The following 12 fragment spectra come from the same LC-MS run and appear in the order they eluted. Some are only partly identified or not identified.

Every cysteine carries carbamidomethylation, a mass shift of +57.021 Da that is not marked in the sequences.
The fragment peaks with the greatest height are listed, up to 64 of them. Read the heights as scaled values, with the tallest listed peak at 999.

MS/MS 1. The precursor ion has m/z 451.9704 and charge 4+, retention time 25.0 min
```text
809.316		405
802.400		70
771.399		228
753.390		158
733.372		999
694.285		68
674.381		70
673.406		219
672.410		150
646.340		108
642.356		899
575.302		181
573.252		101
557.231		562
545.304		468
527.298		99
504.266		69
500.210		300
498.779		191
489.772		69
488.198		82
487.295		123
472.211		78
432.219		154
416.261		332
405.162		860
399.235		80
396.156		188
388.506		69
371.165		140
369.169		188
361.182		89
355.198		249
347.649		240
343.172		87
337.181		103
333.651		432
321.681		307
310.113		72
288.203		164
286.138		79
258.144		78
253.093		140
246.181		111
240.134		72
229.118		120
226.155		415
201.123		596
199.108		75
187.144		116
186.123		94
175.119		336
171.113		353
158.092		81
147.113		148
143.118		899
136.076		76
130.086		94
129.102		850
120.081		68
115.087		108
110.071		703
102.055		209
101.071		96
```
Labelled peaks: 175.119: y1 +R, 288.203: y2 +L, 416.261: y3 +Q, 545.304: y4 +E, 642.356: y5 +P, 321.681: y5^2+, 771.399: y6 +E, 498.779: y8^2+ +PK, 371.165: b3 +(+27.99)-RGE, 500.210: b4 +E, 557.231: b5 +G, 694.285: b6 +H, 347.649: b6^2+, 809.316: b7 +D, 405.162: b7^2+, 388.506: b10^3+ +PKE, 158.092: y1-NH3, 399.235: y3-NH3, 527.298: y4-H2O, 753.390: y6-H2O, 489.772: y8-H2O^2+, 396.156: b7-H2O^2+, 573.252: b10-H2O^2+, 343.172: a3, 472.211: a4, 226.155: PK internal, 240.134: KE-H2O internal, 253.093: HD internal, 258.144: KE internal, 310.113: GHD internal, 355.198: PKE internal, 101.071: imm. Q, 102.055: imm. E, 110.071: imm. H
Peptide matches: {"(+27.99)-RGEEGHDPKEPEQLR": 0.85}

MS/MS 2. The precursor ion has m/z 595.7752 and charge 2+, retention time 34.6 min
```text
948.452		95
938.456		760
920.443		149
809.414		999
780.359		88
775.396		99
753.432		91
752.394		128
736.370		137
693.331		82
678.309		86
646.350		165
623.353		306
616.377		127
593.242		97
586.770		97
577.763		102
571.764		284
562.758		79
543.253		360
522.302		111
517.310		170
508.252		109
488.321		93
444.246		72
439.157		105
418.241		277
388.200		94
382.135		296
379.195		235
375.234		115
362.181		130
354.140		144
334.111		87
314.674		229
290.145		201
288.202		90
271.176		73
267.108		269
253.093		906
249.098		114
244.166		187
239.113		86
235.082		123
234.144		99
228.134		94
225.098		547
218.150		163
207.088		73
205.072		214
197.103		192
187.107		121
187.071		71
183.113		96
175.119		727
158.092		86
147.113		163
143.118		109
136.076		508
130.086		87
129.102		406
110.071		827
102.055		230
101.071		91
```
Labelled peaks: 175.119: y1 +R, 288.202: y2 +I, 522.302: y4 +AY, 623.353: y5 +T, 752.394: y6 +E, 809.414: y7 +G, 938.456: y8 +E, 253.093: b2 +(+27.99)-SH, 382.135: b3 +E, 439.157: b4 +G, 158.092: y1-NH3, 271.176: y2-NH3, 920.443: y8-H2O, 235.082: b2-H2O, 225.098: a2, 354.140: a3, 586.770: precursor-H2O^2+, 187.071: EG internal, 239.113: HE-CO internal, 249.098: HE-H2O internal, 267.108: HE internal, 102.055: imm. E, 110.071: imm. H, 136.076: imm. Y
Peptide matches: {"(+27.99)-SHEGETAYIR": 0.90}

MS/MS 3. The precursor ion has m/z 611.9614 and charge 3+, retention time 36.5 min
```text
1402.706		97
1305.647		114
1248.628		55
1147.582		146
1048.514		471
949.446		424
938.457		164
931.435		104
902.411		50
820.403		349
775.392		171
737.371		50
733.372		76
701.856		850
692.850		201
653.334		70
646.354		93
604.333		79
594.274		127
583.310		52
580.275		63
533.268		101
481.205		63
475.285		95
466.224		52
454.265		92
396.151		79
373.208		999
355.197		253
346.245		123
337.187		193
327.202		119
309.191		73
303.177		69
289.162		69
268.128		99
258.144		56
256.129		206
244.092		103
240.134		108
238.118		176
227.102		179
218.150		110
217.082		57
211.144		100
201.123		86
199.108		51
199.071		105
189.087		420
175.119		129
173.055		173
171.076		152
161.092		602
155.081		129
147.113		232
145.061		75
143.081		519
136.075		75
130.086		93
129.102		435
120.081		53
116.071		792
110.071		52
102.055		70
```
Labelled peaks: 147.113: y1 +K, 218.150: y2 +A, 346.245: y3 +K, 475.285: y4 +E, 604.333: y5 +E, 733.372: y6 +E, 820.403: y7 +S, 949.446: y8 +E, 1048.514: y9 +V, 1147.582: y10 +V, 1248.628: y11 +T, 1305.647: y12 +G, 653.334: y12^2+, 1402.706: y13 +P, 701.856: y13^2+, 737.371: y14^2+ +A, 189.087: b2 +ST, 129.102: y1-H2O, 130.086: y1-NH3, 201.123: y2-NH3, 931.435: y8-H2O, 466.224: y8-H2O^2+, 692.850: y13-H2O^2+, 171.076: b2-H2O, 161.092: a2, 145.061: N(+0.98)G-CO internal, 155.081: PG internal, 173.055: N(+0.98)G internal, 199.071: TN(+0.98)-H2O internal, 217.082: TN(+0.98) internal, 238.118: PGT-H2O internal, 240.134: EK-H2O internal, 244.092: N(+0.98)GA internal, 256.129: PGT internal, 258.144: EK internal, 355.197: PGTV internal, 454.265: PGTVV internal, 583.310: PGTVVE internal, 102.055: imm. E
Peptide matches: {"STN(+0.98)GAPGTVVESEEEKAK": 0.95}

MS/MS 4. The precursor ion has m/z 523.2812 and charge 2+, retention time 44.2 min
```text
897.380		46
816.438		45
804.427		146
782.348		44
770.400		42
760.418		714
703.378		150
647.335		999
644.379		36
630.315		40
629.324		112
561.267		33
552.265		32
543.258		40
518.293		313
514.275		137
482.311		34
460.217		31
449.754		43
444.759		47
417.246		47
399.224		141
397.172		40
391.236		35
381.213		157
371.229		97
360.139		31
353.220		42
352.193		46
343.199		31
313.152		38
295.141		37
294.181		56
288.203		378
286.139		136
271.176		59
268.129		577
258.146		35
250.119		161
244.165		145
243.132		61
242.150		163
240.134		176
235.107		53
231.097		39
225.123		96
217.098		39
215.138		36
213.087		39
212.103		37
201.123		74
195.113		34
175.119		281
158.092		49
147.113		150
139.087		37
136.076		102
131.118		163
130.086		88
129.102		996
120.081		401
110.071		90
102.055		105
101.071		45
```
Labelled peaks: 175.119: y1 +R, 288.203: y2 +L, 417.246: y3 +E, 518.293: y4 +T, 647.335: y5 +E, 760.418: y6 +I, 444.759: y7^2+ +K, 286.139: b2 +(+27.99)-EK, 399.224: b3 +I, 158.092: y1-NH3, 271.176: y2-NH3, 268.129: b2-H2O, 381.213: b3-H2O, 258.146: a2, 371.229: a3, 514.275: precursor-H2O^2+, 213.087: ET-H2O internal, 215.138: IE-CO internal, 225.123: IE-H2O internal, 231.097: ET internal, 243.132: IE internal, 360.139: ETE internal, 102.055: imm. E
Peptide matches: {"(+27.99)-EKIETELR": 0.90}

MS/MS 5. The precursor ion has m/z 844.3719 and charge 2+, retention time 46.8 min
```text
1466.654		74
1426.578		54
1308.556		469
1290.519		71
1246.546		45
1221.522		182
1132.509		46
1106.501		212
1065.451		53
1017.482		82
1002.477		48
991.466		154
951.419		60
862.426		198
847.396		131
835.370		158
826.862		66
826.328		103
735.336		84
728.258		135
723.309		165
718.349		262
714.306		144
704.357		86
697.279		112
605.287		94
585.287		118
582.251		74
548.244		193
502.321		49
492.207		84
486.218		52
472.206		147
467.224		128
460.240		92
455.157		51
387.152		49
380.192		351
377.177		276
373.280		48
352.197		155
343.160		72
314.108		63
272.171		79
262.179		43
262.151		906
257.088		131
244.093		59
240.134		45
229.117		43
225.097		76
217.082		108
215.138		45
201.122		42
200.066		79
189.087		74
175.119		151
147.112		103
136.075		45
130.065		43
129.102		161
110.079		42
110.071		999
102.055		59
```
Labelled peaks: 175.119: y1 +R, 262.151: y2 +S, 377.177: y3 +D, 492.207: y4 +D, 605.287: y5 +L, 704.357: y6 +V, 862.426: y8 +GT, 991.466: y9 +E, 1106.501: y10 +D, 1221.522: y11 +D, 1308.556: y12 +S, 723.309: y13^2+ +H, 380.192: b3 +(+27.99)-TLH, 467.224: b4 +S, 582.251: b5 +D, 697.279: b6 +D, 826.328: b7 +E, 714.306: y13-H2O^2+, 1065.451: b10-H2O, 102.055: a1, 215.138: a2, 352.197: a3, 835.370: precursor-H2O^2+, 201.122: TV internal, 225.097: HS internal, 229.117: LD internal, 110.071: imm. H
Peptide matches: {"(+27.99)-TLHSDDEGTVLDDSR": 0.85}

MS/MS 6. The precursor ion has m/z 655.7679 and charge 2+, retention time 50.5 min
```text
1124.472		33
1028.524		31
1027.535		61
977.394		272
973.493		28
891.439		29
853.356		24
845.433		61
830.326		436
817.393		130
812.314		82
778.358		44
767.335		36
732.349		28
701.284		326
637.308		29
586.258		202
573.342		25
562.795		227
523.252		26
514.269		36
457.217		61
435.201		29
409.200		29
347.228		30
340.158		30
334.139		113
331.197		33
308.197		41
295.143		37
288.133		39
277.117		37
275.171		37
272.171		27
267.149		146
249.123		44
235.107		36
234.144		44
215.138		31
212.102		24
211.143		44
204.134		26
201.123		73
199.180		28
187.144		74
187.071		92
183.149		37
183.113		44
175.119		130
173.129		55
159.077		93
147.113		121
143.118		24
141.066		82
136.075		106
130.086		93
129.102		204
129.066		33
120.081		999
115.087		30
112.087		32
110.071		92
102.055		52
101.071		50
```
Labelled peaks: 175.119: y1 +R, 457.217: y4 +N(-17.03)GQ, 586.258: y5 +E, 701.284: y6 +D, 830.326: y7 +E, 977.394: y8 +F, 1124.472: y9 +F, 187.071: b2 +AD, 334.139: b3 +F, 812.314: y7-H2O, 159.077: a2, 249.123: FE-CO internal, 267.149: FF-CO internal, 277.117: FE internal, 295.143: FF internal, 101.071: imm. Q, 102.055: imm. E, 112.087: imm. R-NH3, 120.081: imm. F
Peptide matches: {"ADFFEDEN(-17.03)GQR": 0.50, "ADFFEDENGQ(-17.03)R": 0.20}
These differ only in where the modification sits.

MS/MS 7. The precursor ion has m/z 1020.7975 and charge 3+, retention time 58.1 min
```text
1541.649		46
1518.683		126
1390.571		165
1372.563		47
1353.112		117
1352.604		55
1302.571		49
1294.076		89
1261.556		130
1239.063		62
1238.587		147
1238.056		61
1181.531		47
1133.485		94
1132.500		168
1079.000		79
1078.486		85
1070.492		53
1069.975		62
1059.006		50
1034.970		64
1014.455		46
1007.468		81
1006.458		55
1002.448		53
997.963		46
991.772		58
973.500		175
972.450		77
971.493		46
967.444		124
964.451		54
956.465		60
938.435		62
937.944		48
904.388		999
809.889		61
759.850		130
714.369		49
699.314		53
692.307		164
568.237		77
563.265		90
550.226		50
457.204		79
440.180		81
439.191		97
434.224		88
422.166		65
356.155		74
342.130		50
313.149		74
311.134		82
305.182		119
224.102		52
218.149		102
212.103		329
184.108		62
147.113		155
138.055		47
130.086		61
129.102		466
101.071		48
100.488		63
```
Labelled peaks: 147.113: y1 +K, 218.149: y2 +A, 305.182: y3 +S, 434.224: y4 +E, 563.265: y5 +E, 692.307: y6 +E, 904.388: y8 +PD, 1132.500: y10 +ID, 1261.556: y11 +E, 1390.571: y12 +E, 1518.683: y13 +K, 759.850: y13^2+, 937.944: y16^2+ +KEV, 1059.006: y18^2+ +IE, 1238.056: y21^2+ +NED, 1352.604: y23^2+ +TQ, 972.450: y25^3+ +PN, 356.155: b4, 457.204: b5 +T, 699.314: b7 +QN, 964.451: b17^2+, 1078.486: b19^2+ +ID, 129.102: y1-H2O, 130.086: y1-NH3, 1372.563: y12-H2O, 224.102: b3-H2O, 439.191: b5-H2O, 440.180: b5-NH3, 568.237: b6-NH3, 1069.975: b19-NH3^2+, 1014.455: precursor-H2O^3+, 184.108: PN-CO internal, 212.103: PN internal, 313.149: PNT internal, 342.130: PDE internal, 101.071: imm. Q, 1353.112: y23^2+ isotope
Peptide matches: {"SGPNTQNEDIEKEVKEEIDPDEEESAK via the M+1 peak": 0.70, "SGPNTQ(+0.98)NEDIEKEVKEEIDPDEEESAK": 0.10}
The 1 Da shift has two readings: isotope or deamidation.

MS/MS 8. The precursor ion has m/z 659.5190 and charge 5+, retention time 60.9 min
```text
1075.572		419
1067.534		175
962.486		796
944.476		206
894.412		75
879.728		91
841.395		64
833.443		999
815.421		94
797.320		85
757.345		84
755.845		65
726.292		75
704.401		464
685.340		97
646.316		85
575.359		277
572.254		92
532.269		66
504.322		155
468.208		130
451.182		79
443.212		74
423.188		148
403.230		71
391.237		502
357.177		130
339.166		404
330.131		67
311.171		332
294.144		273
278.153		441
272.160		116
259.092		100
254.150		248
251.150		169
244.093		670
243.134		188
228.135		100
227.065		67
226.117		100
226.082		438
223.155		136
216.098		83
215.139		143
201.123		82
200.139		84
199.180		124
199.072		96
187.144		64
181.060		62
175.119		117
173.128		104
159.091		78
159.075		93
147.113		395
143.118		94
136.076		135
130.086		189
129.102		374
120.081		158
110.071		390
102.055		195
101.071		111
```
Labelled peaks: 147.113: y1 +K, 757.345: y6, 894.412: y7 +H, 755.845: y12^2+, 879.728: y22^3+, 159.075: b2 +AS, 272.160: b3 +L, 129.102: y1-H2O, 130.086: y1-NH3, 254.150: b3-H2O, 101.071: imm. Q, 110.071: imm. H, 120.081: imm. F, 136.076: imm. Y
Peptide matches: {"ASLLTGLPQHQN(+0.98)GMYGLHQDVHHFNSFDK via the M+1 peak": 0.75}

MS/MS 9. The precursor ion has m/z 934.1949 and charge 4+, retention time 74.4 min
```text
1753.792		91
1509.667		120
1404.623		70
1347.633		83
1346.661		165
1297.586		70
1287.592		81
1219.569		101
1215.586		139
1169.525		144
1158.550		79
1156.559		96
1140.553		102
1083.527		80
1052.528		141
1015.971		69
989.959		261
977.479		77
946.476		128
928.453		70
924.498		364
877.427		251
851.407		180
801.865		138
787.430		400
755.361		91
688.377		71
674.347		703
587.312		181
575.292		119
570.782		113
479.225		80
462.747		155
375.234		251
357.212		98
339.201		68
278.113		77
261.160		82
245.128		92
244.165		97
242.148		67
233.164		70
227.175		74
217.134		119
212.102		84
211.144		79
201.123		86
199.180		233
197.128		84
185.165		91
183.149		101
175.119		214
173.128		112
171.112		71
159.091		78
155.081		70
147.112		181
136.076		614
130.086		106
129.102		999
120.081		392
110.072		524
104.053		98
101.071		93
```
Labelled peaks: 175.119: y1 +R, 375.234: y3 +LS, 587.312: y5 +PD, 674.347: y6 +S, 787.430: y7 +I, 924.498: y8 +H, 462.747: y8^2+, 1052.528: y9 +Q, 1346.661: y11 +MY, 755.361: y12^2+ +Y, 877.427: y14^2+ +PF, 1015.971: y16^2+ +YN, 357.212: b3 +KVE, 946.476: b9, 1083.527: b10 +H, 1140.553: b11 +G, 570.782: b11^2+, 801.865: b15^2+, 851.407: b16^2+ +V, 989.959: b18^2+ +YN, 1404.623: b24^2+, 245.128: y2-NH3, 1287.592: y21-H2O^2+, 211.144: b2-NH3, 339.201: b3-H2O, 155.081: GP internal, 173.128: LS-CO internal, 201.123: LS internal, 212.102: NP internal, 278.113: YN internal, 101.071: imm. Q, 104.053: imm. M, 110.072: imm. H, 120.081: imm. F, 136.076: imm. Y
Peptide matches: {"KVELSSSSQHGPSYDVYNPFYMYQHISPDLSR via the M+2 peak": 0.99}

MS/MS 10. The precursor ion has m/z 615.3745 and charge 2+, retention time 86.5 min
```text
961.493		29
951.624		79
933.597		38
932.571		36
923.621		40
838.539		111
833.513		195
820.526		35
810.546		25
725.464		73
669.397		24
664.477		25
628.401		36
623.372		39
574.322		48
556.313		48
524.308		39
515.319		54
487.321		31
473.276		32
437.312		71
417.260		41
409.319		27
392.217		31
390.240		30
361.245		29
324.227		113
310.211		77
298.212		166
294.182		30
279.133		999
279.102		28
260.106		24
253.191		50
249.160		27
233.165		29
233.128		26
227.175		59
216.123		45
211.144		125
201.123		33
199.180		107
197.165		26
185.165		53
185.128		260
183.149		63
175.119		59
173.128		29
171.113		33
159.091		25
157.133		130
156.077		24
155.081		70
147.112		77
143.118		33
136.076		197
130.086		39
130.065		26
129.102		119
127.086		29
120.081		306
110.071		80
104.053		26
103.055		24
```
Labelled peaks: 279.133: y2 +PY, 392.217: y3 +L, 515.319: b5, 838.539: b8 +PLL, 951.624: b9 +L, 211.144: b2-NH3, 249.160: b5-H2O^2+, 820.526: b8-H2O, 487.321: a5, 810.546: a8, 324.227: LPL internal, 437.312: LPLL internal, 136.076: imm. Y
Peptide matches: {"KVSSLPLLLPY": 0.55}

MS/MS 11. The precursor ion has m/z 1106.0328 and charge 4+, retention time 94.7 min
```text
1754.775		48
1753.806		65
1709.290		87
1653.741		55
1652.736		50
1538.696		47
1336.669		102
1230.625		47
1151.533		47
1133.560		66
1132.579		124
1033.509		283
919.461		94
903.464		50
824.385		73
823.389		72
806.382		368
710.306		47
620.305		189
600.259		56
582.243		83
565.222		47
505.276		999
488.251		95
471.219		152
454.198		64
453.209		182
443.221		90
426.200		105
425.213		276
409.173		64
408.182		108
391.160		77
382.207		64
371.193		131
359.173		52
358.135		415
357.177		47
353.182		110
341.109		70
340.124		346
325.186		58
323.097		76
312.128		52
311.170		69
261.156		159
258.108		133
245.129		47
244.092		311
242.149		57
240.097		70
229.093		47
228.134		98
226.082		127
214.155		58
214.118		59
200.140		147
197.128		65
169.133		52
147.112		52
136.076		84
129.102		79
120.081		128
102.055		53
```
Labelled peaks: 147.112: y1 +K, 261.156: y2 +N, 505.276: y4 +PF, 620.305: y5 +D, 806.382: y6 +W, 919.461: y7 +I, 1033.509: y8 +N, 1132.579: y9 +V, 1336.669: y11 +GF, 1753.806: y16, 244.092: b2 +EN, 358.135: b3 +N, 471.219: b4 +I, 600.259: b5 +E, 129.102: y1-H2O, 488.251: y4-NH3, 226.082: b2-H2O, 340.124: b3-H2O, 341.109: b3-NH3, 453.209: b4-H2O, 710.306: b6-H2O, 823.389: b7-H2O, 824.385: b7-NH3, 102.055: a1, 443.221: a4, 169.133: PV-CO internal, 197.128: PV internal, 200.140: NI-CO internal, 214.118: VN internal, 214.155: QI-CO internal, 228.134: NI internal, 229.093: NN internal, 240.097: EQ-H2O internal, 242.149: QI internal, 245.129: PF internal, 258.108: EQ internal, 311.170: PVN internal, 353.182: IEQ-H2O internal, 357.177: NIE internal, 359.173: PFN internal, 371.193: IEQ internal, 382.207: PVNA internal, 120.081: imm. F, 136.076: imm. Y
Peptide matches: {"ENNIEQIYPVNAISFHNIHNTFATGGSDGFVNIWDPFNK via the M+1 peak": 0.45, "ENNIEQIYPVN(+0.98)AISFHNIHNTFATGGSDGFVNIWDPFNK": 0.15, "ENNIEQIYPVNAISFHNIHN(+0.98)TFATGGSDGFVNIWDPFNK": 0.10, "ENNIEQIYPVNAISFHN(+0.98)IHNTFATGGSDGFVNIWDPFNK": 0.10}

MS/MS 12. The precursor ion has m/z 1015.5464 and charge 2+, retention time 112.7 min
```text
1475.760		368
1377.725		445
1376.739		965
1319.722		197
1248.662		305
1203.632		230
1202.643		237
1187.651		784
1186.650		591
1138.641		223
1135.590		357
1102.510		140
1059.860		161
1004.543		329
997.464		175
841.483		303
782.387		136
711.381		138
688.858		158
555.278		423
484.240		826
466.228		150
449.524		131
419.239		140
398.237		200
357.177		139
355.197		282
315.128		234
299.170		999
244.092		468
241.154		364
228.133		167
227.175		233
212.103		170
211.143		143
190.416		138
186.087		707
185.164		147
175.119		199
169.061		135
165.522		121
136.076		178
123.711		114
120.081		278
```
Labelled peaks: 175.119: y1 +R, 841.483: y7, 1004.543: y8 +Y, 1135.590: y9 +M, 1248.662: y10 +L, 1319.722: y11 +A, 1376.739: y12 +G, 688.858: y12^2+, 241.154: b2 +(+27.99)-VL, 355.197: b3 +N, 484.240: b4 +E, 555.278: b5 +A, 711.381: b7 +VG, 466.228: b4-H2O, 228.133: AVG internal, 299.170: AVGA internal, 315.128: NEA internal, 357.177: LNE internal, 136.076: imm. Y
Peptide matches: {"(+27.99)-VLNEAVGALMYHTITLTR": 0.85}

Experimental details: The sample was sourced from Homo sapiens. The digesting enzyme was trypsin. Acquisition details: instrument Q Exactive Plus, fragmentation HCD.